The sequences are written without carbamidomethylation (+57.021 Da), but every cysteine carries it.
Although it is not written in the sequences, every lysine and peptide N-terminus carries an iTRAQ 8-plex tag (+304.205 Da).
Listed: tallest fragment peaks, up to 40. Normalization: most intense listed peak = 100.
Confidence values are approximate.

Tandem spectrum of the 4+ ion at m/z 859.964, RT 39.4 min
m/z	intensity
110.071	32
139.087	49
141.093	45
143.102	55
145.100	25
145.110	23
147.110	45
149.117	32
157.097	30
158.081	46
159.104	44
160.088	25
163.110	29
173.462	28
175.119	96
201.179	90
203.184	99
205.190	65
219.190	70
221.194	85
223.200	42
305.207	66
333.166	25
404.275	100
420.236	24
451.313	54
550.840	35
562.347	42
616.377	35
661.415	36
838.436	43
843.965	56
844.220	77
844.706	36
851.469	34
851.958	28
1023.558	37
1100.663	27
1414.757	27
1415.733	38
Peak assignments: {"175.119": "y1", "404.275": "b1", "562.347": "b3", "661.415": "b4", "843.965": "precursor-CH4SO 4+", "844.220": "precursor-CH4SO 4+ 13C"}
ID: VSAVNQYGKGESVESEPVKM(ox)VDR [tentative]
Precursor neutral mass: 3435.827 Da

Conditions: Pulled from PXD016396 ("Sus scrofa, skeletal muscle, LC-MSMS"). The biological material was derived from Sus scrofa domesticus. The sample: run type: fraction series; strain: Duroc x Landrace x Large White crossbred; material: longissimus dorsi skeletal muscle; multiplexed diets: control (1.31% lysine), lysine deficiency (0.83% lysine), lysine rescue, pooled reference; fraction: 10. Protein digestion was performed with trypsin. Instrument: Orbitrap Fusion, HCD.